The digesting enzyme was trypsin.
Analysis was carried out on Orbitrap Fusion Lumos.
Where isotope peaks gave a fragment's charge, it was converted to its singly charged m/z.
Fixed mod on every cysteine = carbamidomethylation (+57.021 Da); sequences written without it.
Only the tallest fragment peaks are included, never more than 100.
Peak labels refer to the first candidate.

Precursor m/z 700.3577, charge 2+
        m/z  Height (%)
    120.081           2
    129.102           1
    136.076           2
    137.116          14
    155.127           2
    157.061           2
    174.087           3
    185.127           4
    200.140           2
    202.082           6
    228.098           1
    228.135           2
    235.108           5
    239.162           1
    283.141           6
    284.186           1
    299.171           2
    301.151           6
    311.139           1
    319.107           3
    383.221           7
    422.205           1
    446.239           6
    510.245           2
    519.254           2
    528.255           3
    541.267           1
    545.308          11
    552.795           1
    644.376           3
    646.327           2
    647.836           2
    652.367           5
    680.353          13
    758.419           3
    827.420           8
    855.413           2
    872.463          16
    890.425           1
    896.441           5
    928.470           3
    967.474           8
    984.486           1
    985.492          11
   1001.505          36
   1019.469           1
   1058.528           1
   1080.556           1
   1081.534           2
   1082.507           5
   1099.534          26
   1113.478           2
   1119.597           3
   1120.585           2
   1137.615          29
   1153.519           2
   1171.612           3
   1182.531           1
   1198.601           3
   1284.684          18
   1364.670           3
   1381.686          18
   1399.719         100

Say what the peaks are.
1399.72  precursor
1001.51  y8
1137.62  y9
1284.68  y10
872.46  y7
545.31  y4
827.42  a7
446.24  y3
235.11  a2
185.13  y1
644.38  y5
528.26  b4
758.42  y6
1119.60  y9-H2O
120.08  imm. F
299.17  y2
855.41  b7
1120.59  y9-NH3
510.25  b4-H2O
984.49  y8-NH3

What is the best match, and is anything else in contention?
  DFK(+8.01)ENNVVFNR(+10.01): 0.99

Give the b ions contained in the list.
b4 and b7.

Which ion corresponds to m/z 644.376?
m/z 644.376 = y5; the last 5 residues (VVFNR), charge 1+.

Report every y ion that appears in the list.
y1, y2, y3, y4, y5, y6, y7, y8, y9 and y10.

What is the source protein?
Mitochondrial import inner membrane translocase subunit TIM44 (TIMM44, O43615), residues 247 to 257.